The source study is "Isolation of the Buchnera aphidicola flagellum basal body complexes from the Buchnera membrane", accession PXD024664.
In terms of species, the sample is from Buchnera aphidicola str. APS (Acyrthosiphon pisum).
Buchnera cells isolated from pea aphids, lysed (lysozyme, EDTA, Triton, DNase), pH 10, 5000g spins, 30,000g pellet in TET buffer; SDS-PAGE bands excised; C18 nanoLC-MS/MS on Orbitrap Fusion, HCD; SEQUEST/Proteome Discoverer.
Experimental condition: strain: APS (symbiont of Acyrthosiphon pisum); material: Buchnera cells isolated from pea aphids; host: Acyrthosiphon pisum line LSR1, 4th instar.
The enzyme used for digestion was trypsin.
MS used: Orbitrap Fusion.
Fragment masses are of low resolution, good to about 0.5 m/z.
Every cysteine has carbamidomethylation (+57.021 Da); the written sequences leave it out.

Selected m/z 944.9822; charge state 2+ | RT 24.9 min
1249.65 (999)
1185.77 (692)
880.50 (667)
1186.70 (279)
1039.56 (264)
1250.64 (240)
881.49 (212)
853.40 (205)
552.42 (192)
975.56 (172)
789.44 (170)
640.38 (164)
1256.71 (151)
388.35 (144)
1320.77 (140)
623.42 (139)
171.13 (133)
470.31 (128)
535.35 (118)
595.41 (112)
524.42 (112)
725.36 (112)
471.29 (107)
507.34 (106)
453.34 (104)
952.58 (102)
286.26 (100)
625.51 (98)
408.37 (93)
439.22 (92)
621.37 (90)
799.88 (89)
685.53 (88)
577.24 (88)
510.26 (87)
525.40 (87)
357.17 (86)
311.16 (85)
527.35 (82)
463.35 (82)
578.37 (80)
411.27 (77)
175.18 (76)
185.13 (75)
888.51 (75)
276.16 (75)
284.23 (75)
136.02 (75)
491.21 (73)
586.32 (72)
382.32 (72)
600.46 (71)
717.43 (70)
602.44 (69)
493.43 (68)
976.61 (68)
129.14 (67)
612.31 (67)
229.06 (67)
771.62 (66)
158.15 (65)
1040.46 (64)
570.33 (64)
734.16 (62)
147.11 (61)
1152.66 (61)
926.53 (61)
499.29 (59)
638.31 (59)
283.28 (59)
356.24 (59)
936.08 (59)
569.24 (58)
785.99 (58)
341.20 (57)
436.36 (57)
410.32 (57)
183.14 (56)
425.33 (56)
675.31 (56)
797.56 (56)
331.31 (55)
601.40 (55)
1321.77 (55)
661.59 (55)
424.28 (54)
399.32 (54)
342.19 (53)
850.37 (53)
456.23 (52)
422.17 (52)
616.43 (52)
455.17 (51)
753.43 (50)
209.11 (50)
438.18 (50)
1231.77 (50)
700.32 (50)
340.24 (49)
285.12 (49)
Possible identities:
- VAIGNNAPISVQSM[Oxidation]TNTR (confidence 99%)
Calculated mass: 1887.9473 Da; Mass error: +1.4 ppm; Share of listed intensity explained: 35%; Bond coverage: 14 of 17; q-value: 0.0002; Neutral mass: 1887.950 Da; Residues the ladder does not order: V1-A2, T15-N16
Peaks accounted for: 158.15 is y1-NH3 | 171.13 is b2 | 175.18 is y1 | 276.16 is y2 | 284.23 is b3 | 341.20 is b4 | 438.18 is b5-NH3 | 491.21 is y4 | 552.42 is b6-NH3 | 569.24 is b6 | 612.31 is a7 | 621.37 is y5-NH3 | 623.42 is b7-NH3 | 625.51 is y11(2+) | 638.31 is y5 | 640.38 is b7 | 725.36 is y6 | 853.40 is y7 | 936.08 is precursor-H2O(2+) | 952.58 is y8 | 1039.56 is y9 | 1040.46 is y9 13C | 1152.66 is y10 | 1249.65 is y11 | 1250.64 is y11 13C | 1320.77 is y12 | 1321.77 is y12 13C